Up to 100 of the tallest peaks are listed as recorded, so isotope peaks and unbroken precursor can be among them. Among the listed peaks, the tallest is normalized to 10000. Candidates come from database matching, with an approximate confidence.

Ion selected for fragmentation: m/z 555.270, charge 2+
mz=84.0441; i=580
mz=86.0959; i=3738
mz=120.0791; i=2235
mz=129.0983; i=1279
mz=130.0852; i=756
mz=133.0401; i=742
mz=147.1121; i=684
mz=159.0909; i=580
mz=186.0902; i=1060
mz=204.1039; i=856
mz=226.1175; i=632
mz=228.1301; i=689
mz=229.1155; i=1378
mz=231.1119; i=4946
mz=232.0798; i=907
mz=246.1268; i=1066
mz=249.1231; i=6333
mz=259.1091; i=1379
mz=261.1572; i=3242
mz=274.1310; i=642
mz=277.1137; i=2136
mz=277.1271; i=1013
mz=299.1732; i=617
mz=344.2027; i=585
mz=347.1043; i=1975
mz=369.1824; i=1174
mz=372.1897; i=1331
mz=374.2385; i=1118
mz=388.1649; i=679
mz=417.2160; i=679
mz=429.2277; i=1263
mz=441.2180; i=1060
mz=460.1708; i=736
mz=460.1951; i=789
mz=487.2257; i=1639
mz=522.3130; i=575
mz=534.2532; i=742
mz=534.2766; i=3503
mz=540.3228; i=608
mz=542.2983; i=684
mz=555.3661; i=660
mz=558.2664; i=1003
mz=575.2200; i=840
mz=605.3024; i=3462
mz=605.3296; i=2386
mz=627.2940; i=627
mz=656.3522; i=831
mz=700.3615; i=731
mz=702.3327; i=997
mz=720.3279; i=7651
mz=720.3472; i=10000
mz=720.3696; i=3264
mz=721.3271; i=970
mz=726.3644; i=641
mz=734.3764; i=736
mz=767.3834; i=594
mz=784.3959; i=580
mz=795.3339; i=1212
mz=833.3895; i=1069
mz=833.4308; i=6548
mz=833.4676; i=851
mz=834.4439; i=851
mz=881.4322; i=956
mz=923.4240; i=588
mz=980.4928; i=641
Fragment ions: 84.0441 immonium E-H2O, 86.0959 immonium L/I, 120.0791 immonium F, 130.0852 y1-NH3, 147.1121 y1, 249.1231 a2, 259.1091 b2-H2O, 261.1572 y2, 277.1137 b2, 347.1043 internal DAC[Carbamidomethyl], 372.1897 b3-H2O, 374.2385 y3, 388.1649 internal C[Carbamidomethyl]LN, 417.2160 y7++, 487.2257 b4-H2O, 534.2766 y4, 558.2664 b5-H2O, 605.3024 y5, 702.3327 y6-H2O, 720.3279 y6, 721.3271 y6 iso1, 833.4308 y7, 980.4928 y8
Proposed peptide: EFIDAC[Carbamidomethyl]LNK
Confidence: 99%
PTMs: carbamidomethylation on C6 | Formula: C48H76N12O16S | Theoretical neutral mass: 1108.5223 Da | Bond coverage: 8 of 8 | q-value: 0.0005 | Species: Homo sapiens | Measured neutral mass: 1108.525 Da | Residues whose order the peaks leave open: none

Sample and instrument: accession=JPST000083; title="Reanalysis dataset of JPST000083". Species sampled: Homo sapiens. Proteins were proteolysed with trypsin. The mass spectrometer was TripleTOF 5600.